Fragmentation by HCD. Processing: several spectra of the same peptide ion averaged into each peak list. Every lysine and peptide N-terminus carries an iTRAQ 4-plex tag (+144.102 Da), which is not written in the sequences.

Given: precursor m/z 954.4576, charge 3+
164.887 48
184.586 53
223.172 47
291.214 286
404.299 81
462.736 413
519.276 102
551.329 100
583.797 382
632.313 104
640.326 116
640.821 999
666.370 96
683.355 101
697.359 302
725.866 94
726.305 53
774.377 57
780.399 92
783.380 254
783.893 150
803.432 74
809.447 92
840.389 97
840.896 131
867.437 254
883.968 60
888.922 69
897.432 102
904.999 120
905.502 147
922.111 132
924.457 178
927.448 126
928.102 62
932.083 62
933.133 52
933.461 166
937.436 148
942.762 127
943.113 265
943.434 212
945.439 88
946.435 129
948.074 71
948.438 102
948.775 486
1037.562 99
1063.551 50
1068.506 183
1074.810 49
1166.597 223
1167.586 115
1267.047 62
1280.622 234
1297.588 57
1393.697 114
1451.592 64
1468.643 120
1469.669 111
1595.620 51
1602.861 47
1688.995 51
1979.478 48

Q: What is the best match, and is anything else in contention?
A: KNYDDIENLGDNNNSSNDM[Oxidation]LK
Probability: 99%

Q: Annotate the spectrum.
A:
291.214  y1+ +K
404.299  y2+ +L
551.329  y3+ +M[Oxidation]
666.370  y4+ +D
780.399  y5+ +N
867.437  y6+ +S
1068.506  y8+ +NS
1468.643  y12+
809.447  b4+
924.457  b5+ +D
462.736  b5++
1037.562  b6+ +I
519.276  b6++
1166.597  b7+ +E
583.797  b7++
1280.622  b8+ +N
640.821  b8++
1393.697  b9+ +L
697.359  b9++
725.866  b10++ +G
783.380  b11++ +D
840.389  b12++ +N
897.432  b13++ +N
803.432  y6-CH4SO+
937.436  y7-NH3+
1451.592  y12-NH3+
726.305  y12-NH3++
632.313  b8-NH3++
774.377  b11-H2O++
888.922  b13-NH3++
945.439  b14-H2O++
933.133  p-CH4SO+++
948.438  p-H2O+++
948.775  p-NH3+++
783.893  b11++ isotope
840.896  b12++ isotope
933.461  p-CH4SO+++ isotope
1167.586  b7+ isotope
1469.669  y12+ isotope

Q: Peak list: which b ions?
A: b4, b5, b6, b7, b8, b9, b10, b11, b12 and b13.

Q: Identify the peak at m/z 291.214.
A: Ion y1+ is the peak at m/z 291.214: the last residue (K), charge 1+.